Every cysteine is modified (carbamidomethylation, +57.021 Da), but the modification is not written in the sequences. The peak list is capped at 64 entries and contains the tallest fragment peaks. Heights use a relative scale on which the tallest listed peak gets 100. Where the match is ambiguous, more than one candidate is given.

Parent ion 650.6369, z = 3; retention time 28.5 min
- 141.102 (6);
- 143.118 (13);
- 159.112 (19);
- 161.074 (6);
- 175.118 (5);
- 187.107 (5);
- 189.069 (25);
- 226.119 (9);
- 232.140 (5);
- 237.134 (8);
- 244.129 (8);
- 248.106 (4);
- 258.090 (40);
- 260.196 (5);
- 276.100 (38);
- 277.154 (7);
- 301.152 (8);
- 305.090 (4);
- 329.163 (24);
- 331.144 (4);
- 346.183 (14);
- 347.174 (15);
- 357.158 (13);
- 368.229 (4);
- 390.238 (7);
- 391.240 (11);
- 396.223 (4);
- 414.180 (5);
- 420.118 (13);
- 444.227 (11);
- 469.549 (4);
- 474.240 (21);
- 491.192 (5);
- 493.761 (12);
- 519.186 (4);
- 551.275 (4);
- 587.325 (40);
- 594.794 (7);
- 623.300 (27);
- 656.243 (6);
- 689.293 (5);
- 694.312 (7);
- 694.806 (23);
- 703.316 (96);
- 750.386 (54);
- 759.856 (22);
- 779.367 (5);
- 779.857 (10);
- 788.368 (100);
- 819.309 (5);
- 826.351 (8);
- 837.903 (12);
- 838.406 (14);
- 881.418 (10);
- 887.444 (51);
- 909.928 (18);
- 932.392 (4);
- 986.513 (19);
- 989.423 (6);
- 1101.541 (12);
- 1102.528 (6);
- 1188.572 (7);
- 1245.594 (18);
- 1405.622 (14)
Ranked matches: {"MGSVGICGSDVHYLQNGR": 0.99}
Calculated monoisotopic mass: 1948.8884 Da; Precursor error: +0.3 ppm; Backbone bonds with an ion: 17 of 17; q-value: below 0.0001; Order not shown by the fragments: none
Assigned peaks: 788.368 is y14^2+; 703.316 is y12^2+; 750.386 is y6; 887.444 is y7; 258.090 is b3-H2O; 587.325 is y5; 276.100 is b3; 623.300 is y11^2+; 189.069 is b2; 694.806 is y12-NH3^2+; 759.856 is y13^2+; 474.240 is y4; 159.112 is SV-CO internal; 986.513 is y8; 1245.594 is y11; 909.928 is y17^2+; 1405.622 is y12; 346.183 is y3; 838.406 is y15^2+ 13C; 420.118 is CGSD internal; 357.158 is b4-H2O; 493.761 is y8^2+; 837.903 is y15^2+; 1101.541 is y9; 444.227 is y7^2+; 779.857 is y14-NH3^2+; 881.418 is y16^2+; 226.119 is GSV-H2O internal; 244.129 is GSV internal; 237.134 is VH internal; 301.152 is GSVG internal; 1188.572 is y10; 694.312 is y12-H2O^2+; 277.154 is YL internal; 594.794 is y10^2+; 161.074 is a2; 414.180 is b5-H2O; 779.367 is y14-H2O^2+; 175.118 is y1; 232.140 is y2; 187.107 is SV internal; 331.144 is GIC internal; 551.275 is y9^2+; 305.090 is CGS internal; 248.106 is a3

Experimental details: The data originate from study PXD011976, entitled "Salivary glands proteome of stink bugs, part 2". The material is from Nezara viridula. Conditions of this sample: material: salivary glands; sex and stage: mature female; extract: soluble protein extract, trypsin digest. Proteolysis was carried out with trypsin. Instrument for these spectra: Q Exactive Plus.